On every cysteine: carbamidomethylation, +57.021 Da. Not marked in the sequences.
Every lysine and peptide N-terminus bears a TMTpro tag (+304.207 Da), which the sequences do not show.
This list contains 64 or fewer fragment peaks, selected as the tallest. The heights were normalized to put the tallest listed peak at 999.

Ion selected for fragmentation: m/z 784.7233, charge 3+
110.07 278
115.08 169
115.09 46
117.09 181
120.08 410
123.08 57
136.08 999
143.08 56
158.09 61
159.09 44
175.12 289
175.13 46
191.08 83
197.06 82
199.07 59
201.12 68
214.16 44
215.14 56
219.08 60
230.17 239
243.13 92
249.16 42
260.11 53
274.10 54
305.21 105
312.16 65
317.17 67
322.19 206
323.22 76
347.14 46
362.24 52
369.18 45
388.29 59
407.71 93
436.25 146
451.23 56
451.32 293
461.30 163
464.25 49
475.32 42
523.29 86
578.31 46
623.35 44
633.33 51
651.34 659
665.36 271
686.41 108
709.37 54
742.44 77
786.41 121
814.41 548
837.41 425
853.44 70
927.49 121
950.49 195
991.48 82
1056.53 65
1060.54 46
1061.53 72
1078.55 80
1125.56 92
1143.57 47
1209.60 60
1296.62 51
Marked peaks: {"y1": 175.12, "y2": 322.19, "y3": 451.23, "y5": 665.36, "y7": 837.41, "y8": 950.49, "y9": 1078.55, "y10": 1209.60, "y11": 1296.62, "b1": 436.25, "b2": 523.29, "b3": 651.34, "b4": 814.41, "b5": 927.49, "b6": 1056.53, "b7": 1143.57, "y1-NH3": 158.09, "y9-H2O": 1060.54, "y9-NH3": 1061.53, "b3-H2O": 633.33, "b7-H2O": 1125.56, "a3": 623.35, "a4": 786.41, "int SM-CO": 191.08, "int TI": 215.14, "int SM": 219.08, "int LE": 243.13, "int MQ": 260.11, "int GDT": 274.10, "int SMQ": 347.14, "immonium F": 120.08, "immonium Y": 136.08, "whole tag": 305.21}
Proposed peptide: MSQYLESMQIGDTIEFR
Posterior probability: 0.99
Mods: only the fixed ones
Calculated mass: 2351.1462 Da
Precursor mass error: +0.8 ppm
Matched intensity: 67%
Bond coverage: 14 of 16
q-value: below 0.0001
From protein: NADH-cytochrome b5 reductase 3 (CYB5R3, P00387)
Residues: 127-143
Measured neutral mass: 2351.148 Da
Stretches of unproven order: G11-D12, T13-I14

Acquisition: The sample derives from Homo sapiens. Enzyme used for proteolysis: trypsin. Instrument: Orbitrap Exploris 480 (fragmentation by HCD).